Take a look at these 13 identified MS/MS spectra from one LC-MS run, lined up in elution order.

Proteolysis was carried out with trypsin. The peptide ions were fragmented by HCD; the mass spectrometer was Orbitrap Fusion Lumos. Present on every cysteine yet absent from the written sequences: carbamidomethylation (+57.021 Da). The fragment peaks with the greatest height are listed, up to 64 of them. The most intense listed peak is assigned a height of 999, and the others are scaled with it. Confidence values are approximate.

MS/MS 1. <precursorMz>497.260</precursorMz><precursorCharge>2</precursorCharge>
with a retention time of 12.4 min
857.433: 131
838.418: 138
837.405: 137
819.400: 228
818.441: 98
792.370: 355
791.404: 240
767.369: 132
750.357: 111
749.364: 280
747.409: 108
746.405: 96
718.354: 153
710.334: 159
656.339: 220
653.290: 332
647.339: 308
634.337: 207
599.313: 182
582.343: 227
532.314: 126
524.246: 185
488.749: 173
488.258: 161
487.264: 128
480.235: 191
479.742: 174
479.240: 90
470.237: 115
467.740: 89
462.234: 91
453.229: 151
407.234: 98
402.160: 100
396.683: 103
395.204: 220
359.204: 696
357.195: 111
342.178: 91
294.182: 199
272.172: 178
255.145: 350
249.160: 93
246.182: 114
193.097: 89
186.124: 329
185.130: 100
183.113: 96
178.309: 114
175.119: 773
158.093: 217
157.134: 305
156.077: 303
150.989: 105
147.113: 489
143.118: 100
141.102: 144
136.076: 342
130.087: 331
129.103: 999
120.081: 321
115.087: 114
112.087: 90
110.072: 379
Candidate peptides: {"ALREEGYR": 0.99}
Explained intensity: 32%
Backbone bonds with an ion: 6 of 7
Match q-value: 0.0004
Peak annotations:
- 112.087: imm. R-NH3
- 136.076: imm. Y
- 157.134: a2
- 158.093: y1-NH3
- 175.119: y1
- 185.130: b2
- 395.204: y3
- 396.683: y6-NH3^2
- 453.229: y7-NH3^2
- 488.258: prec-H2O^2
- 488.749: prec-NH3^2
- 524.246: y4
- 599.313: b5
- 653.290: y5
- 656.339: b6
- 791.404: a7
- 792.370: y6-NH3
- 819.400: b7

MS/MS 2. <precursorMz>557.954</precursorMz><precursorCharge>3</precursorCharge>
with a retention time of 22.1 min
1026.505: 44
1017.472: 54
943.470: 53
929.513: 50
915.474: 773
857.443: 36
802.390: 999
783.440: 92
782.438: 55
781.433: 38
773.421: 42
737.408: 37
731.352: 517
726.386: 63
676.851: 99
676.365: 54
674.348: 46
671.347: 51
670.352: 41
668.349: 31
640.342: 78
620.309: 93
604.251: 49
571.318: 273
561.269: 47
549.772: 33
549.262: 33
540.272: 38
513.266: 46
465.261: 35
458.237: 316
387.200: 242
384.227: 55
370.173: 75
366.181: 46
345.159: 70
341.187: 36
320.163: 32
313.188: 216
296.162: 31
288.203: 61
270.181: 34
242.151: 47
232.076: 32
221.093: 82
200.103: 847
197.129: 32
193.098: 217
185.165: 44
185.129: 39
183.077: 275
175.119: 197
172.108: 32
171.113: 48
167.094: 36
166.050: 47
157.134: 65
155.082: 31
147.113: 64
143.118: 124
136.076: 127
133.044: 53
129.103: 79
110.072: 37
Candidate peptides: {"GYVLTNNHVINNADK": 0.90}
Explained intensity: 14%
Backbone bonds with an ion: 8 of 14
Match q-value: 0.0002
Peak annotations:
- 110.072: imm. H
- 129.103: y1-H2O
- 136.076: imm. Y
- 147.113: y1
- 167.094: y3^2
- 193.098: a2
- 221.093: b2
- 320.163: b3
- 561.269: y5
- 620.309: y11^2
- 670.352: b12^2
- 674.348: y6
- 676.851: y12^2
- 726.386: y13^2
- 773.421: y7
Probably co-isolated: AQIACLAPDR (2+), giving y1 175.119, b2 200.103, b3 313.188, b4 384.227, y3 387.200, y4 458.237, y5 571.318, y6 731.352, y7 802.390, y8 915.474

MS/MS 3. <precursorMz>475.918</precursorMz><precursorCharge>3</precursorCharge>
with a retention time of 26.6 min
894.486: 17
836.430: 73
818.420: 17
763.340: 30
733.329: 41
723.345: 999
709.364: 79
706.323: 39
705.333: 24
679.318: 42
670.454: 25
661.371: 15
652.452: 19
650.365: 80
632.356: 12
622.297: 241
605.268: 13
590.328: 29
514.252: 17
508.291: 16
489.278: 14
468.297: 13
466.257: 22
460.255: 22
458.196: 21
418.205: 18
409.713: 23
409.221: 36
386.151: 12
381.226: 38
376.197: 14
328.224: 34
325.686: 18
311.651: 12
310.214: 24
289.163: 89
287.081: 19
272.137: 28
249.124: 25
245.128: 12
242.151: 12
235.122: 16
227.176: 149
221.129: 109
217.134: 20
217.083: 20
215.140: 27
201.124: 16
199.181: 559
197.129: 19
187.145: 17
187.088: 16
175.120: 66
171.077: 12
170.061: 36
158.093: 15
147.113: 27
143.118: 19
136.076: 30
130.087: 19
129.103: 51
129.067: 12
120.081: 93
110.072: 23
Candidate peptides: {"TDITTPFPATPHK": 0.90}
Explained intensity: 11%
Backbone bonds with an ion: 5 of 12
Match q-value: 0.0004
Peak annotations:
- 110.072: imm. H
- 120.081: imm. F
- 129.103: y1-H2O
- 130.087: y1-NH3
- 147.113: y1
- 217.083: b2
- 325.686: y6^2
- 381.226: y3
- 514.252: b5-H2O
- 632.356: y6-H2O
- 650.365: y6
- 894.486: y8

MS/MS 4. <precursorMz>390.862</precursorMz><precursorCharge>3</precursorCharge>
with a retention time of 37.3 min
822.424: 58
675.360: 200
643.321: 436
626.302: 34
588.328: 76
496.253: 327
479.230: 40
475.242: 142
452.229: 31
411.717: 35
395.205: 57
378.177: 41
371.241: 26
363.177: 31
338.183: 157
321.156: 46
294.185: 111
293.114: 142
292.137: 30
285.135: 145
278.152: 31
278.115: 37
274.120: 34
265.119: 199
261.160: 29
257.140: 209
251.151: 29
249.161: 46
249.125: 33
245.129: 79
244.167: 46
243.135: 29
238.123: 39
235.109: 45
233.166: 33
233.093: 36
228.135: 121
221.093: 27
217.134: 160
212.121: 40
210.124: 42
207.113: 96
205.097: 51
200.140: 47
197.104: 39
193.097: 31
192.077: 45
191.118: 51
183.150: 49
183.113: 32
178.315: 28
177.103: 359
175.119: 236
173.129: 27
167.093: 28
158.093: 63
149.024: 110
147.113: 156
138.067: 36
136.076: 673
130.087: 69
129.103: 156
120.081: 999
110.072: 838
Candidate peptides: {"GFGSFSLHYR": 0.99}
Explained intensity: 54%
Backbone bonds with an ion: 7 of 9
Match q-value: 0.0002
Peak annotations:
- 110.072: imm. H
- 120.081: imm. F
- 136.076: imm. Y
- 158.093: y1-NH3
- 175.119: y1
- 177.103: a2
- 205.097: b2
- 207.113: int SF-CO
- 235.109: int SF
- 238.123: y3^2
- 251.151: int LH
- 321.156: y2-NH3
- 338.183: y2
- 411.717: y6^2
- 475.242: y3
- 588.328: y4
- 675.360: y5
- 822.424: y6

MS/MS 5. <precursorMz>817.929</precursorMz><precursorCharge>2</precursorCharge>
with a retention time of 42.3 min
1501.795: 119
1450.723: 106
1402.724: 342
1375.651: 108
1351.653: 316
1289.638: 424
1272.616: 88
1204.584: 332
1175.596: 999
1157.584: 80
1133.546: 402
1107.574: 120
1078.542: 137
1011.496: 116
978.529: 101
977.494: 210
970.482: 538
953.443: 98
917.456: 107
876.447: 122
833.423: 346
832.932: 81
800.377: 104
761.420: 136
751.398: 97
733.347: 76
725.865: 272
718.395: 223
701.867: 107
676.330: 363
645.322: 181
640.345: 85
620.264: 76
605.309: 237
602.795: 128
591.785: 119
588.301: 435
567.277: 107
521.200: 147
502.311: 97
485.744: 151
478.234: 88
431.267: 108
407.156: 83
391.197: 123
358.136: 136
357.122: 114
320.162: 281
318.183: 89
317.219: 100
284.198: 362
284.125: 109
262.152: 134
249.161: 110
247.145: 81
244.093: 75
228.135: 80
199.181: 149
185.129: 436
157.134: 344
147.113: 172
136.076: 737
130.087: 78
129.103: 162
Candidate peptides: {"AIVFAYHDIGCAGLK": 0.90}
Explained intensity: 51%
Backbone bonds with an ion: 11 of 14
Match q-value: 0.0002
Peak annotations:
- 129.103: y1-H2O
- 130.087: y1-NH3
- 136.076: imm. Y
- 147.113: y1
- 157.134: a2
- 185.129: b2
- 247.145: int VF
- 284.198: b3
- 317.219: y3
- 318.183: int VFA
- 431.267: b4
- 485.744: y9^2
- 567.277: y10^2
- 602.795: y11^2
- 605.309: y6
- 676.330: y12^2
- 718.395: y7
- 725.865: y13^2
- 833.423: y8
- 917.456: b8
- 970.482: y9
- 1133.546: y10
- 1204.584: y11
- 1351.653: y12
- 1375.651: b13
- 1450.723: y13

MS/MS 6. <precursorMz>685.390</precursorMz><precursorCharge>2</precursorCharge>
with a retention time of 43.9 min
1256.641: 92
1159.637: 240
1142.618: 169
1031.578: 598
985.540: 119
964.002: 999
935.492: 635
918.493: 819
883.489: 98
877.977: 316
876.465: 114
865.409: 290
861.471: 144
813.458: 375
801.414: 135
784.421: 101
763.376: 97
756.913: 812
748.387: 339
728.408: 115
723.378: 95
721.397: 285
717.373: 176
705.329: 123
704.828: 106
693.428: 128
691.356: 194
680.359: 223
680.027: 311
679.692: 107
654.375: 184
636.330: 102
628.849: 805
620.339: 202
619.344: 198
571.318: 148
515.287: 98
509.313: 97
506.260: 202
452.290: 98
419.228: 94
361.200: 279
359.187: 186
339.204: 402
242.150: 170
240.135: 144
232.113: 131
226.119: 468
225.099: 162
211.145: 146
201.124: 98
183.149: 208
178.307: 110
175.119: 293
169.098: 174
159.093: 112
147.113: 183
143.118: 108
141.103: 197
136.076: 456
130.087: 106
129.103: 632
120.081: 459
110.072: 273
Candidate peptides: {"LPQLGIELSGAGSK": 0.99}
Explained intensity: 36%
Backbone bonds with an ion: 10 of 13
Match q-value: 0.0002
Peak annotations:
- 129.103: y1-H2O
- 130.087: y1-NH3
- 147.113: y1
- 183.149: a2
- 211.145: b2
- 339.204: b3
- 419.228: y5
- 452.290: b4
- 506.260: y6
- 509.313: b5
- 571.318: y12-H2O^2
- 619.344: y7
- 620.339: y13-NH3^2
- 628.849: y13^2
- 748.387: y8
- 861.471: y9
- 918.493: y10
- 1031.578: y11
- 1142.618: y12-NH3
- 1159.637: y12

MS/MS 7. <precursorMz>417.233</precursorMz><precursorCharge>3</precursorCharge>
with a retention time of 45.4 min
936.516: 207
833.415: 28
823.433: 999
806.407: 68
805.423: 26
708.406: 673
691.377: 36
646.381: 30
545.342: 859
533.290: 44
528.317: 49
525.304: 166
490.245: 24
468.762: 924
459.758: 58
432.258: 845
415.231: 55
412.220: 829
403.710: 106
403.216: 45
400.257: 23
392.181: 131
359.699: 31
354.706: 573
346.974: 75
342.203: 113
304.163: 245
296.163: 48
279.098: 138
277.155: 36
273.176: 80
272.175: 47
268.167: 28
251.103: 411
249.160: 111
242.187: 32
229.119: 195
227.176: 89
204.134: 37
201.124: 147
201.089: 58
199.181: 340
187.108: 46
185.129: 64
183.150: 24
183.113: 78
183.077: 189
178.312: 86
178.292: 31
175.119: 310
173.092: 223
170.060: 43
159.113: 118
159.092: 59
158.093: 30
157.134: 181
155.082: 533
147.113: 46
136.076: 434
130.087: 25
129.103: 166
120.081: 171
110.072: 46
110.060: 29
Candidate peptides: {"EALLDYLKER": 0.99}
Explained intensity: 84%
Backbone bonds with an ion: 8 of 9
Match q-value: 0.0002
Peak annotations:
- 136.076: imm. Y
- 157.134: int AL-CO
- 158.093: y1-NH3
- 173.092: a2
- 175.119: y1
- 183.077: b2-H2O
- 185.129: int AL
- 199.181: int LL-CO
- 201.089: b2
- 201.124: int LD-CO
- 227.176: int LL
- 229.119: int LD
- 242.187: int LK
- 249.160: int YL-CO
- 251.103: int DY-CO
- 273.176: y4^2
- 277.155: int YL
- 279.098: int DY
- 296.163: b3-H2O
- 304.163: y2
- 342.203: int LLD
- 354.706: y5^2
- 392.181: int LDY
- 403.216: y6-H2O^2
- 403.710: y6-NH3^2
- 412.220: y6^2
- 415.231: y3-NH3
- 432.258: y3
- 459.758: y7-H2O^2
- 468.762: y7^2
- 525.304: y8^2
- 528.317: y4-NH3
- 545.342: y4
- 691.377: y5-NH3
- 708.406: y5
- 805.423: y6-H2O
- 806.407: y6-NH3
- 823.433: y6
- 936.516: y7

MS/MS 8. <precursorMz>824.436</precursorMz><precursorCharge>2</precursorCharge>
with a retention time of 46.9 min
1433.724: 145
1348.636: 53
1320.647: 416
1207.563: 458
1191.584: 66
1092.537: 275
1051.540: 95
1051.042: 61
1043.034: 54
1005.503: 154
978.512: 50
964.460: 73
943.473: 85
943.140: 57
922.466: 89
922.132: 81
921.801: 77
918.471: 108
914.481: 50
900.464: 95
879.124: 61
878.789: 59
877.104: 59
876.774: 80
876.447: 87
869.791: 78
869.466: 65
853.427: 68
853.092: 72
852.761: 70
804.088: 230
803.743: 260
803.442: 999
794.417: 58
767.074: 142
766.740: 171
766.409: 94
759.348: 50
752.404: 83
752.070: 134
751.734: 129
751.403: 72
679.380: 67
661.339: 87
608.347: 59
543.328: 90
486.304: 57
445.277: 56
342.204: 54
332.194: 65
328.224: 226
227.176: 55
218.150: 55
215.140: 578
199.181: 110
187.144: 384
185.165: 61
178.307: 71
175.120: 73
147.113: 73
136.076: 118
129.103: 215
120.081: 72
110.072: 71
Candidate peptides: {"TLILDSSDPYGPLTR": 0.99}
Explained intensity: 53%
Backbone bonds with an ion: 10 of 14
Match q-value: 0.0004
Peak annotations:
- 136.076: imm. Y
- 175.120: y1
- 187.144: a2
- 199.181: int LI-CO
- 215.140: b2
- 227.176: int LI
- 328.224: b3
- 342.204: int ILD
- 486.304: y4
- 543.328: y5
- 803.442: y7
- 900.464: y8-H2O
- 918.471: y8
- 1005.503: y9
- 1092.537: y10
- 1207.563: y11
- 1320.647: y12
- 1433.724: y13

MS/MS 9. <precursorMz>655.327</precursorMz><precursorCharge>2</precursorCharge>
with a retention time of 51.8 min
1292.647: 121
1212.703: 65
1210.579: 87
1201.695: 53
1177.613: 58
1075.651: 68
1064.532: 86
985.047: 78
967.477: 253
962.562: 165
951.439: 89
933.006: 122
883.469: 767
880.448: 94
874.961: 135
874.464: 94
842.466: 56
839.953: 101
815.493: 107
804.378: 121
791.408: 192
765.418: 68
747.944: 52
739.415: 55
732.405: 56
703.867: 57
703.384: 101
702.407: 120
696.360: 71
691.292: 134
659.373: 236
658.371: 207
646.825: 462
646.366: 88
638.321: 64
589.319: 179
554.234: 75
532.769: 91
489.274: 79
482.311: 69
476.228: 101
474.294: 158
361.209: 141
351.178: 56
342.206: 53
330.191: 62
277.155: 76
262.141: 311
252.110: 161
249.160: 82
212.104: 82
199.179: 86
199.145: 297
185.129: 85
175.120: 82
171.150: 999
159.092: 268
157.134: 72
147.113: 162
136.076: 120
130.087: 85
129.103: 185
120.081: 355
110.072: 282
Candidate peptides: {"VGWSDSFAEALK": 0.90}
Explained intensity: 16%
Backbone bonds with an ion: 5 of 11
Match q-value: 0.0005
Peak annotations:
- 120.081: imm. F
- 129.103: a2
- 130.087: y1-NH3
- 147.113: y1
- 159.092: imm. W
- 765.418: y7
- 880.448: y8
- 967.477: y9
- 1210.579: y11

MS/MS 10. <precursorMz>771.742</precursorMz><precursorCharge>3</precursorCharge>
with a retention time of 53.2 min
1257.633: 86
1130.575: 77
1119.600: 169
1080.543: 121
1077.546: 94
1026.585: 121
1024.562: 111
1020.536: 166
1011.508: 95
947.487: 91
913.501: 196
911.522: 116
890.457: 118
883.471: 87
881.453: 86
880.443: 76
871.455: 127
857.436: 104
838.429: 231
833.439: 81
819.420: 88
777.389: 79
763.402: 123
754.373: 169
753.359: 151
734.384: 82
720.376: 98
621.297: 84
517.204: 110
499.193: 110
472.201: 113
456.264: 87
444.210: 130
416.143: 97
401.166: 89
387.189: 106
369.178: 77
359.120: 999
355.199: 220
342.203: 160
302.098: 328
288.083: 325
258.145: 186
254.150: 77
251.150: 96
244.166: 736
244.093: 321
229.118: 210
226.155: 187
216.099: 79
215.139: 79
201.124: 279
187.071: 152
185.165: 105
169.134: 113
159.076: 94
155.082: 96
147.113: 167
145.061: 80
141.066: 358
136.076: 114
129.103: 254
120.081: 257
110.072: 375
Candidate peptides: {"IDLVLSM[Oxidation]SPSSFASVYIKDPK": 0.90}
Explained intensity: 27%
Backbone bonds with an ion: 6 of 20
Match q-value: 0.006
Peak annotations:
- 120.081: imm. F
- 129.103: y1-H2O
- 136.076: imm. Y
- 147.113: y1
- 201.124: a2
- 226.155: y2-H2O
- 229.118: b2
- 244.166: y2
- 258.145: int ASV
- 342.203: b3
- 763.402: y14^2
- 857.436: b8-H2O
- 880.443: y16^2

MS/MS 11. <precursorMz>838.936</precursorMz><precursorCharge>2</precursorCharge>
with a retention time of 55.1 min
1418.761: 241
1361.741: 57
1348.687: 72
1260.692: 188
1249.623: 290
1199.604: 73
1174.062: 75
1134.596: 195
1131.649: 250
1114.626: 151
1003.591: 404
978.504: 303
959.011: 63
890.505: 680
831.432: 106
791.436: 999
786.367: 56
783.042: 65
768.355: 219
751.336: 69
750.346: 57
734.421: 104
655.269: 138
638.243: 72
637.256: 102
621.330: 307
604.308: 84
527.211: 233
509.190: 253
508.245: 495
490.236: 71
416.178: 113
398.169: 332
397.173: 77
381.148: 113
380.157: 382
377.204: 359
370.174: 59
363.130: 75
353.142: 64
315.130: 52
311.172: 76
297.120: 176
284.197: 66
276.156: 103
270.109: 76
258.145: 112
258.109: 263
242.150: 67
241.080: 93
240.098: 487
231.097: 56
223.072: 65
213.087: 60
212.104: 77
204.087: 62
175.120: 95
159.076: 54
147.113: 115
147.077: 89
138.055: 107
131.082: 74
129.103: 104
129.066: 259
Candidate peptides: {"AGLSVDGVFNLTNVDR": 0.90}
Explained intensity: 14%
Backbone bonds with an ion: 9 of 15
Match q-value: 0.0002
Peak annotations:
- 129.066: b2
- 175.120: y1
- 242.150: b3
- 311.172: b4-H2O
- 604.308: y5
- 831.432: y7
- 978.504: y8
- 1134.596: y10
- 1249.623: y11
- 1348.687: y12

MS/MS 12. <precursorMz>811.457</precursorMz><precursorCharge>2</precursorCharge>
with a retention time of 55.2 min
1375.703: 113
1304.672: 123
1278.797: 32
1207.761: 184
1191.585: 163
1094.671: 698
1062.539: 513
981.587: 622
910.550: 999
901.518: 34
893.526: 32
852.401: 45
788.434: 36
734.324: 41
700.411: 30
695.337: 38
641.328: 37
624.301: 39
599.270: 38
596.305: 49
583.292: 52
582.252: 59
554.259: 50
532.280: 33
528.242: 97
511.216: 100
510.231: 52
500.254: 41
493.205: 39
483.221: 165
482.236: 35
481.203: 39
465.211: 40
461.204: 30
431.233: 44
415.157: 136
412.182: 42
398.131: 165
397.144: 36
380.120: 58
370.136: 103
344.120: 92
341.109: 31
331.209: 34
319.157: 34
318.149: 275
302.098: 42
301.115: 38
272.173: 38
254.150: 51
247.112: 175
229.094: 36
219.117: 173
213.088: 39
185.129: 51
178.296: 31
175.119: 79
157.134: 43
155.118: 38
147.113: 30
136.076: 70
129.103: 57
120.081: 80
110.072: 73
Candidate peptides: {"GGNDAILAPLQQLGVR": 0.99}
Explained intensity: 53%
Backbone bonds with an ion: 9 of 15
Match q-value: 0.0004
Peak annotations:
- 157.134: int AI-CO
- 175.119: y1
- 185.129: int AI
- 229.094: b3
- 301.115: int NDA
- 331.209: y3
- 344.120: b4
- 397.144: b5-H2O
- 398.131: b5-NH3
- 415.157: b5
- 510.231: b6-H2O
- 511.216: b6-NH3
- 528.242: b6
- 624.301: b7-NH3
- 641.328: b7
- 695.337: b8-NH3
- 700.411: y6
- 893.526: y8-NH3
- 910.550: y8
- 981.587: y9
- 1094.671: y10
- 1207.761: y11
- 1278.797: y12

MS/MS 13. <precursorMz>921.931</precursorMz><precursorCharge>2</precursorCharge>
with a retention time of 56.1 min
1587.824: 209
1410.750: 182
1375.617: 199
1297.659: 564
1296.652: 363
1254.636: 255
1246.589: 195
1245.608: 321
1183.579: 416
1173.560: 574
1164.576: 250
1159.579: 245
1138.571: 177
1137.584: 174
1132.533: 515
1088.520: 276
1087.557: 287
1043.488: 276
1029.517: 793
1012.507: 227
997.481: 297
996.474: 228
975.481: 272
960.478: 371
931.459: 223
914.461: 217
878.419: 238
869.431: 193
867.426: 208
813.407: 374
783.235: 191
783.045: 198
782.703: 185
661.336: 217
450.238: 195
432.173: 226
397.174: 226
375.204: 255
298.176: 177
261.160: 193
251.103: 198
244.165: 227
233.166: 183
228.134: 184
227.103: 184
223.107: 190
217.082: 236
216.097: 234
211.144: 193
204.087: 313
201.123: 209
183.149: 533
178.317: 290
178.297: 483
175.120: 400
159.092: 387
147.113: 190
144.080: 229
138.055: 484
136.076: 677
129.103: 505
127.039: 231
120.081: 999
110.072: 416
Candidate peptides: {"SYEAFIGDFPLPESDR": 0.90}
Explained intensity: 22%
Backbone bonds with an ion: 7 of 15
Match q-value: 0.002
Peak annotations:
- 120.081: imm. F
- 136.076: imm. Y
- 175.120: y1
- 223.107: a2
- 251.103: b2
- 813.407: y7
- 878.419: y15^2
- 960.478: y8
- 1132.533: y10
- 1245.608: y11